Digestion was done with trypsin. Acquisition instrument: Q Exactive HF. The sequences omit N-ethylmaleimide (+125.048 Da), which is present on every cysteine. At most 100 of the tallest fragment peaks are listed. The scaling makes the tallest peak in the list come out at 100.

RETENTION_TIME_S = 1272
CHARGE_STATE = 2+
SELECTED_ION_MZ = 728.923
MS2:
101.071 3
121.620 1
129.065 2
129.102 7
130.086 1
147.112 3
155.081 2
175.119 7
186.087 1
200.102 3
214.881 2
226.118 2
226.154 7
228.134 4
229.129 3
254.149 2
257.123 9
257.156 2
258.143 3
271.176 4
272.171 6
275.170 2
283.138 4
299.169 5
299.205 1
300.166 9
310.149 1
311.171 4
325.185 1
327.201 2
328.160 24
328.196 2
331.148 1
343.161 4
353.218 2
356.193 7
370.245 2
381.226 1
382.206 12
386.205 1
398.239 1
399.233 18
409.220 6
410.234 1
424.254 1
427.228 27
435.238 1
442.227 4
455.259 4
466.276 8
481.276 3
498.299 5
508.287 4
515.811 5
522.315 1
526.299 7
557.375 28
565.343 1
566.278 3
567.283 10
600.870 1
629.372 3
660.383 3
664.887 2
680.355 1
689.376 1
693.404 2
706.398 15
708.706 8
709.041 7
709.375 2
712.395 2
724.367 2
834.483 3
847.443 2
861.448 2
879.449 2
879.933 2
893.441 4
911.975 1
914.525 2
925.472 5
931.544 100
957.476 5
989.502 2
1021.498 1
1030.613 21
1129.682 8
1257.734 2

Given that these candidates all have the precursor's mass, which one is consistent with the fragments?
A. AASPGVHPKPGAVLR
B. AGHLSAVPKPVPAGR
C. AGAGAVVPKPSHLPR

C, i.e. AGAGAVVPKPSHLPR.

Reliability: 99%
Assignments: 175.119 y1; 272.171 y2; 522.315 y4; 706.398 y6; 931.544 y8; 466.276 y8++; 1030.613 y9; 515.811 y9++; 1129.682 y10; 565.343 y10++; 1257.734 y12; 629.372 y12++; 664.887 y13++; 693.404 y14++; 129.065 b2; 200.102 b3; 257.123 b4; 328.160 b5; 427.228 b6; 526.299 b7; 689.376 y6-NH3; 914.525 y8-NH3; 310.149 b5-H2O; 409.220 b6-H2O; 508.287 b7-H2O; 101.071 a2; 229.129 a4; 300.166 a5; 399.233 a6; 498.299 a7; 186.087 internal GAG; 226.154 internal PK; 228.134 internal GAV; 299.169 internal AGAV; 327.201 internal GAVV; 660.383 internal PKPSHL